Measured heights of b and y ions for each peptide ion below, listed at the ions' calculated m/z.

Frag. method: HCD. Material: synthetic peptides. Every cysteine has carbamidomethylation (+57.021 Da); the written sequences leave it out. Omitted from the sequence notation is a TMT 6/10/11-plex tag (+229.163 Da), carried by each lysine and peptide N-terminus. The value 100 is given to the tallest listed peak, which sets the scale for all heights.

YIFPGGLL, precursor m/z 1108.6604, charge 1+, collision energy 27
393.234 19 b1
456.282 19 y5
506.318 42 b2
603.350 13 y6
653.386 100 b3
716.434 1 y7
750.439 1 b4
807.460 5 b5
864.482 9 b6
977.566 21 b7

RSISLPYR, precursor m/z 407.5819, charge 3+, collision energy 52
175.119 100 y1
193.639 52 b1++
218.121 3 y3++
237.155 30 b2++
293.697 7 b3++
337.213 24 b4++
338.182 21 y2
386.271 6 b1
435.235 22 y3
473.303 10 b2
548.319 2 y4
586.387 3 b3
635.351 3 y5
673.419 4 b4

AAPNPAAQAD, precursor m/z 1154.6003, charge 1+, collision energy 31
301.207 29 b1
333.140 3 y3
372.244 100 b2
404.178 2 y4
469.297 7 b3
572.267 48 y6
583.340 86 b4
680.393 8 b5
686.310 2 y7
751.430 48 b6
783.363 30 y8
822.467 47 b7
854.400 13 y9
950.526 42 b8
1021.563 23 b9

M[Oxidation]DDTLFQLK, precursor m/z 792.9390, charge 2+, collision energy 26
376.276 83 y1
377.206 27 b1
489.360 43 y2
492.233 43 b2
607.260 84 b3
617.418 33 y3
708.307 12 b4
764.487 35 y4
821.391 22 b5
877.571 25 y5
968.460 14 b6
978.619 100 y6
1093.646 54 y7
1096.518 18 b7
1208.672 22 y8
1209.602 33 b8

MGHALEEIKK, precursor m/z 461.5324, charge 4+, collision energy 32
278.149 83 b3++
313.668 41 b4++
361.211 4 b1
367.270 11 y2++
370.210 8 b5++
376.276 8 y1
418.232 24 b2
423.812 17 y3++
434.731 8 b6++
488.334 39 y4++
499.252 4 b7++
552.855 100 y5++
555.291 28 b3
609.397 64 y6++
626.328 12 b4
644.916 28 y7++
739.412 2 b5
868.455 5 b6
997.497 1 b7

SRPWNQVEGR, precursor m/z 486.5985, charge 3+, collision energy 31
175.119 17 y1
232.140 65 y2
237.155 9 b2++
317.202 1 b1
361.183 14 y3
378.721 2 b4++
435.743 7 b5++
460.251 15 y4
493.246 3 y8++
499.772 24 b6++
549.306 22 b7++
588.310 12 y5
613.828 100 b8++
642.338 20 b9++
702.353 14 y6
756.435 2 b4
888.432 2 y7
985.485 9 y8
998.537 2 b6

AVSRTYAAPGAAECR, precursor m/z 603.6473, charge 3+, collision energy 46
175.119 63 y1
301.207 42 b1
322.208 21 b4++
335.150 100 y2
372.732 6 b5++
380.674 9 y7++
400.276 33 b2
454.264 6 b6++
464.192 4 y3
487.308 13 b3
489.782 11 b7++
525.301 15 b8++
535.229 6 y4
573.827 5 b9++
602.338 32 b10++
606.266 7 y5
637.856 16 b11++
643.409 1 b4
663.288 25 y6
673.375 4 b12++
737.896 2 b13++
760.341 35 y7
817.912 1 b14++
831.378 10 y8
902.415 9 y9
907.520 1 b6
978.557 2 b7
1049.594 3 b8
1065.478 4 y10
1166.526 3 y11

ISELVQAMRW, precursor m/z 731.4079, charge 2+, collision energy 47
205.097 3 y1
343.254 22 b1
361.198 7 y2
430.286 15 b2
492.239 3 y3
559.329 100 b3
563.276 5 y4
672.413 97 b4
691.334 5 y5
771.481 45 b5
790.403 4 y6
899.540 20 b6
903.487 11 y7
970.577 5 b7
1032.530 3 y8

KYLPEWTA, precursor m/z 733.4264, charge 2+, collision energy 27
191.103 13 y2
377.182 9 y3
480.818 5 b4++
545.339 98 b5++
587.428 13 b1
603.277 31 y5
638.379 94 b6++
688.903 100 b7++
716.361 5 y6
750.491 20 b2
863.576 72 b3
1089.671 31 b5
1275.750 8 b6

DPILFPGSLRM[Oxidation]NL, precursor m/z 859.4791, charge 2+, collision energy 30
246.145 1 y2
345.197 100 b1
442.250 3 b2
555.334 12 b3
663.393 8 b10++
668.418 20 b4
687.384 2 y12++
793.932 3 b12++
815.486 29 b5
903.472 15 y8
1050.540 6 y9
1056.593 1 b8
1163.624 2 y10
1169.677 1 b9
1373.761 14 y12

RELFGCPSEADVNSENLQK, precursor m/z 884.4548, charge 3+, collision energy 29
376.276 29 y1
386.271 3 b1
388.237 1 b4++
416.748 2 b5++
496.763 9 b6++
504.334 31 y2
515.314 3 b2
545.289 3 b7++
588.805 8 b8++
617.418 16 y3
628.398 3 b3
653.327 24 b9++
688.845 11 b10++
731.461 21 y4
746.359 100 b11++
775.466 4 b4
781.897 3 y12++
795.893 12 b12++
830.423 2 y13++
832.488 3 b5
852.914 20 b13++
860.504 11 y5
896.430 7 b14++
947.536 18 y6
960.952 9 b15++
992.518 6 b6
1017.973 12 b16++
1061.579 22 y7
1074.515 4 b17++
1138.544 2 b18++
1160.647 8 y8
1176.603 2 b8
1275.674 5 y9
1305.646 5 b9
1346.711 4 y10
1376.683 3 b10
1491.710 15 b11
1562.786 1 y12
1590.778 2 b12
1659.839 1 y13
1704.821 2 b13

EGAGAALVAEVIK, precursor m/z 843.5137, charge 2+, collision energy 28
359.213 37 b1
376.276 100 y1
416.234 12 b2
487.271 32 b3
489.360 53 y2
544.293 13 b4
588.428 41 y3
615.330 34 b5
686.367 41 b6
717.471 29 y4
788.508 70 y5
799.451 64 b7
887.576 48 y6
898.520 52 b8
969.557 20 b9
1000.660 19 y7
1071.698 17 y8
1098.599 23 b10
1197.668 18 b11
1199.756 12 y10
1270.793 6 y11
1310.752 21 b12
1327.815 17 y12